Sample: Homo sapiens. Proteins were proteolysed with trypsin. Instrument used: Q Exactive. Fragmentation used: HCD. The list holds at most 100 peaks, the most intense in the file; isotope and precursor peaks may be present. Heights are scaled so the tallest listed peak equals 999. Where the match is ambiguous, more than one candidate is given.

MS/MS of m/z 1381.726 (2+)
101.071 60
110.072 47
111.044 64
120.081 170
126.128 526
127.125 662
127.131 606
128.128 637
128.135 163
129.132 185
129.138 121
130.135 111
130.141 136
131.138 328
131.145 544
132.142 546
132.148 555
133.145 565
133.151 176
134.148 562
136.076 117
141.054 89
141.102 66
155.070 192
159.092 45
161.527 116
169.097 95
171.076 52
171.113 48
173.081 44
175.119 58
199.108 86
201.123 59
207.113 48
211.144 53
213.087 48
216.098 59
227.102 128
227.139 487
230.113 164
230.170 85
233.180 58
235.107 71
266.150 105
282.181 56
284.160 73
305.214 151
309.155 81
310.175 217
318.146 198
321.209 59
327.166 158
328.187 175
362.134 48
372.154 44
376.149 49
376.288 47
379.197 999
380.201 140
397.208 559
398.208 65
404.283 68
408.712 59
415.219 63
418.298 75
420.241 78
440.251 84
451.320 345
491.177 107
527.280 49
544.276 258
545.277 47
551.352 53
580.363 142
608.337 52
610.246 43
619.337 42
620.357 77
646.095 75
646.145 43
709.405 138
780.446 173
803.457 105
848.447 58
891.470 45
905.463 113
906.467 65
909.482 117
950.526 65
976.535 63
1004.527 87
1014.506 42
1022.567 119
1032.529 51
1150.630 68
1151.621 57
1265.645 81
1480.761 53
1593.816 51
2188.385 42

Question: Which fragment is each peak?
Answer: [(451.320, "y1 +K[+304.2071]"), (580.363, "y2 +E"), (709.405, "y3 +E"), (780.446, "y4 +A"), (909.482, "y5 +E"), (1022.567, "y6 +L"), (1150.630, "y7 +Q"), (1265.645, "y8 +D"), (1480.761, "y10 +SQ"), (1593.816, "y11 +L"), (227.139, "b2 +[+42.0106]-AL"), (328.187, "b3 +T"), (415.219, "b4 +S"), (891.470, "y5-H2O"), (310.175, "b3-H2O"), (397.208, "b4-H2O"), (544.276, "b5-H2O"), (266.150, "PAP internal"), (282.181, "LPA internal"), (309.155, "PTQ-H2O internal"), (327.166, "PTQ internal"), (372.154, "QDQ internal"), (440.251, "PTQL internal"), (527.280, "PTQLS internal"), (608.337, "PAPTQL internal"), (101.071, "Q immonium"), (120.081, "F immonium"), (305.214, "intact tag"), (126.128, "reporter"), (127.125, "reporter"), (127.131, "reporter"), (128.128, "reporter"), (128.135, "reporter"), (129.132, "reporter"), (129.138, "reporter"), (130.135, "reporter"), (130.141, "reporter"), (131.138, "reporter"), (131.145, "reporter"), (132.142, "reporter"), (132.148, "reporter"), (133.145, "reporter"), (133.151, "reporter"), (134.148, "reporter"), (398.208, "b4-H2O 13C"), (545.277, "b5-H2O 13C")]

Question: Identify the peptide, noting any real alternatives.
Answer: [+42.0106]-ALTSFLPAPTQLSQDQLEAEEK[+304.2071] - 0.99

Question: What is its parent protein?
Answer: SNW domain-containing protein 1 (SNW1, Q13573), residues 2 to 23.

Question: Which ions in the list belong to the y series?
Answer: y1, y2, y3, y4, y5, y6, y7, y8, y10 and y11.

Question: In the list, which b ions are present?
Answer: b2, b3 and b4.